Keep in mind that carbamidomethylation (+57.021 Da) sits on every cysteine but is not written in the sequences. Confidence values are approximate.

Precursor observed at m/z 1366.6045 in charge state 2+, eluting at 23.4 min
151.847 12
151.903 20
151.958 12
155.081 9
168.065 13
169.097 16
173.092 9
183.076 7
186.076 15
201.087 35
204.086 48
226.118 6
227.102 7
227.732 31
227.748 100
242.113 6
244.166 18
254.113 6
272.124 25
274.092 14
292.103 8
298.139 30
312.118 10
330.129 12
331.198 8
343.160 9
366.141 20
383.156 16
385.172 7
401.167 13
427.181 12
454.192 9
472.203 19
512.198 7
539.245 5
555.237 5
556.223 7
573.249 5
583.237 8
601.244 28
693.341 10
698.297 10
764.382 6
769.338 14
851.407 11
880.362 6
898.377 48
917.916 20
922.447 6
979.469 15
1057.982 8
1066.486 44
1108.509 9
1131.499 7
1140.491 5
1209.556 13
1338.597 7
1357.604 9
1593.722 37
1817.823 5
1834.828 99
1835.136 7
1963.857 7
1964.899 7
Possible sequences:
1. EAAEAEPAEPGSPSAETEGASASSTSSPK: confident, 99%
Calculated monoisotopic mass: 2731.1944 Da; Error: +0.0 ppm; Explained intensity: 66%; Backbone bonds with an ion: 19 of 28; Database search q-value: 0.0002; Precursor neutral mass: 2731.194 Da; Order taken from the database: E1-A2, P10-S12, P13-A15, S23-S26, P28-K29
Annotation:
155.081,internal PG
169.097,internal PA
173.092,a2
183.076,b2-H2O
201.087,b2
227.102,internal EP
242.113,internal PGS
244.166,y2
254.113,b3-H2O
272.124,b3
298.139,internal AEP
312.118,internal EAE-H2O
330.129,internal EAE
331.198,y3
343.160,internal AAEA
383.156,b4-H2O
385.172,internal PSAE
401.167,b4
427.181,internal EAEP
454.192,b5-H2O
472.203,b5
539.245,internal PAEPGS
573.249,a6
583.237,b6-H2O
601.244,b6
693.341,y7
698.297,b7
764.382,y8
769.338,b8
851.407,y9
880.362,b9-H2O
898.377,b9
917.916,y20 2+
922.447,y10
979.469,y11
1066.486,y23 2+
1108.509,y12
1209.556,y13
1338.597,y14
1357.604,precursor-H2O 2+
1593.722,y17
1834.828,y20
1963.857,y21

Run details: The sample was digested using trypsin. Fragmented by HCD.